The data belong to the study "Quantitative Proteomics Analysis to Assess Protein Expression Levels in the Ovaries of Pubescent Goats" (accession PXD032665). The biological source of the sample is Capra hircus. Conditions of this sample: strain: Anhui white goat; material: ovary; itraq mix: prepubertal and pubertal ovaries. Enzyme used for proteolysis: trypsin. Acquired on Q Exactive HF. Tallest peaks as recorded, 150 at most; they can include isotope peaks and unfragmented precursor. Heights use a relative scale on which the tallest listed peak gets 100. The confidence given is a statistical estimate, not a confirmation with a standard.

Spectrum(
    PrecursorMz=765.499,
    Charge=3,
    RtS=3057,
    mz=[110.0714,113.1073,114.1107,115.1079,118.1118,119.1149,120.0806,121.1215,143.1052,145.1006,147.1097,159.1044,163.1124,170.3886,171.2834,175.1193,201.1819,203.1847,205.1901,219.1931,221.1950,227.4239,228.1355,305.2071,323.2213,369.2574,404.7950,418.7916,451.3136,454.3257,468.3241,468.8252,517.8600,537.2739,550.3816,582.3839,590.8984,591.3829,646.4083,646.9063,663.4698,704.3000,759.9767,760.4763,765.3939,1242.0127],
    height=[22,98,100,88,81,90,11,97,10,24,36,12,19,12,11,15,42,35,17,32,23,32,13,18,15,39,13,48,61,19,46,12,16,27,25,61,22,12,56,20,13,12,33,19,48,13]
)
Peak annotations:
m/z 114.1107: reporter ion
m/z 113.1073: reporter ion
m/z 121.1215: reporter ion
m/z 119.1149: reporter ion
m/z 115.1079: reporter ion
m/z 118.1118: reporter ion
m/z 582.3839: b5++
m/z 451.3136: y1
m/z 646.4083: b6++
m/z 418.7916: b2++
m/z 468.3241: b3++
m/z 369.2574: b1++
m/z 759.9767: b8++
m/z 550.3816: y2
m/z 646.9063: b6++ iso1
m/z 760.4763: b8++ iso1
m/z 517.8600: b4++
m/z 663.4698: y3
m/z 468.8252: b3++ iso1
Top candidate: (+304.21)-K(+304.21)VVVEQLNLLVK(+304.21)
Probability: 0.99
Modified residues: an iTRAQ 8-plex tag on the N-terminus, an iTRAQ 8-plex tag on K1 and an iTRAQ 8-plex tag on K12; Share of listed intensity explained: 64%; Order taken from the database: L7-N8